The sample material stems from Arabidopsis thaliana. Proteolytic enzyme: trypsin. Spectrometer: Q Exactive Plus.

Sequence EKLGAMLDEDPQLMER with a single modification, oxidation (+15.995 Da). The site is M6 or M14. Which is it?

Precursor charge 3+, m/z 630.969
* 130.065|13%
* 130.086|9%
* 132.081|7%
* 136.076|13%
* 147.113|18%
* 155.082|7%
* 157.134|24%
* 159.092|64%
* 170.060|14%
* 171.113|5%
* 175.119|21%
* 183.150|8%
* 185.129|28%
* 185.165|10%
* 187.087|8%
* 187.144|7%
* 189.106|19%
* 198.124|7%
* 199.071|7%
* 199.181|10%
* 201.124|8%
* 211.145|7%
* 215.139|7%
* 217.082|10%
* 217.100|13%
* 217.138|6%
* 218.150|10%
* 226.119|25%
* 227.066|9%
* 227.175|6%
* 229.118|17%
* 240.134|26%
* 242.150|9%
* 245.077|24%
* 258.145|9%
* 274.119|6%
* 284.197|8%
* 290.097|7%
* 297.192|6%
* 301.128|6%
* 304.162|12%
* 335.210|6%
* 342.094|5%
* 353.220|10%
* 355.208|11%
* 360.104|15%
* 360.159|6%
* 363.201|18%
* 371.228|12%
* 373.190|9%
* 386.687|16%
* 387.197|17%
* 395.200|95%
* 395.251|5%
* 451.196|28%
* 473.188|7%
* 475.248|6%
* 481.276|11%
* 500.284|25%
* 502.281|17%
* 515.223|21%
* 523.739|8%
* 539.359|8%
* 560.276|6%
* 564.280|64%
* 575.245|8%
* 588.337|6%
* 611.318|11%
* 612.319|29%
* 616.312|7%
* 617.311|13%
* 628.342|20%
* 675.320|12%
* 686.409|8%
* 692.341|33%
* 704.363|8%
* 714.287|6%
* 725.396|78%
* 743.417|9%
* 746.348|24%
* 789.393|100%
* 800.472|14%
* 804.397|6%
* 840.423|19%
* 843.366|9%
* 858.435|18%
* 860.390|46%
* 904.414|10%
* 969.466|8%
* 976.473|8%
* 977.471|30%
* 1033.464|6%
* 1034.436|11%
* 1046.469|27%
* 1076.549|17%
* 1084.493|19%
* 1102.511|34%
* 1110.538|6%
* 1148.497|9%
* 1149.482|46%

Checked against y6++ at 395.200, y4 at 564.280 and y6 at 789.393: M14 fits, no fit for M6. Site: M14. Peptide: EKLGAMLDEDPQLM[Oxidation]ER.

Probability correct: 0.99
Assigned peaks:
171.113: internal LG
175.119: y1
198.124: internal PQ-CO
201.124: internal LD-CO
217.082: internal DE-CO
226.119: internal PQ
227.066: internal DE-H2O
229.118: internal LD
240.134: b2-H2O
242.150: internal QL
245.077: internal DE
258.145: b2
304.162: y2
342.094: internal DED-H2O
353.220: b3-H2O
360.104: internal DED
360.159: internal MLD
363.201: b7-H2O++
371.228: b3
373.190: internal LGAM
386.687: y6-NH3++
387.197: y3-CH4SO
395.200: y6++
451.196: y3
473.188: internal LDED
481.276: b5-H2O
500.284: y4-CH4SO
564.280: y4
612.319: b6-H2O
628.342: y5-CH4SO
675.320: y5-NH3
692.341: y5
725.396: b7-H2O
743.417: b7
789.393: y6
840.423: b8-H2O
858.435: b8
904.414: y7
969.466: b9-H2O
1033.464: y8
1084.493: b10-H2O
1102.511: b10
1148.497: y9